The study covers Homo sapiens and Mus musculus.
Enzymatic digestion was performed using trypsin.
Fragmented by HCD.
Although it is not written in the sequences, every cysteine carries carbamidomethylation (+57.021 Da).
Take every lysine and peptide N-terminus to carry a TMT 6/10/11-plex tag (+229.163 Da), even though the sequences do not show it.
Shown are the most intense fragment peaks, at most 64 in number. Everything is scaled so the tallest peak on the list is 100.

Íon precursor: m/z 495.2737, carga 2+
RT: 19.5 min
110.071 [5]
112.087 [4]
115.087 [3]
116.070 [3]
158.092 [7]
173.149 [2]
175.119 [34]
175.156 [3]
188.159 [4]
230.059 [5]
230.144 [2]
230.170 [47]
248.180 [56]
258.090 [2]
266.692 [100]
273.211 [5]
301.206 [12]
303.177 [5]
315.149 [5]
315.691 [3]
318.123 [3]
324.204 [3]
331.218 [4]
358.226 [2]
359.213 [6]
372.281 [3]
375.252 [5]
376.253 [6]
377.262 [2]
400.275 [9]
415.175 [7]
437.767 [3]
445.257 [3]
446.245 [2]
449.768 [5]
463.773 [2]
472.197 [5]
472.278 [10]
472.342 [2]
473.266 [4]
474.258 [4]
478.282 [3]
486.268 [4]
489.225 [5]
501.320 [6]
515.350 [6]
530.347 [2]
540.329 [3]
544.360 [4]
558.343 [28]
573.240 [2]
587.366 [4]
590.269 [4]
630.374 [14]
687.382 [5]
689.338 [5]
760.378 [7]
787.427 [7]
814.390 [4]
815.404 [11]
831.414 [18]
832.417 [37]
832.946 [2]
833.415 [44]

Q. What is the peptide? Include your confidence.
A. AVTGPCR (prob. 98%)

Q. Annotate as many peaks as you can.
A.
112.087 R-NH3 immonium
158.092 y1-NH3
175.119 y1
230.170 tag ion
273.211 a1
301.206 b1
318.123 y2-NH3
372.281 a2
400.275 b2
415.175 y3-NH3
472.197 y4-NH3
486.268 parent-H2O²⁺
489.225 y4
501.320 b3
530.347 a4
540.329 b4-H2O
558.343 b4
573.240 y5-NH3
590.269 y5
689.338 y6

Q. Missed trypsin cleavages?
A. None present.

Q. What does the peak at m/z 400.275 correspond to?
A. The ion b2 gives the peak at m/z 400.275; it corresponds to the first 2 residues (AV), charge 1+.

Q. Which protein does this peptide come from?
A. Kunitz-type protease inhibitor 2 (SPINT2, O43291, Homo sapiens), residues 137 to 143; number of other genes with the same peptide: 1.

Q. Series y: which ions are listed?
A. y1, y4, y5 and y6.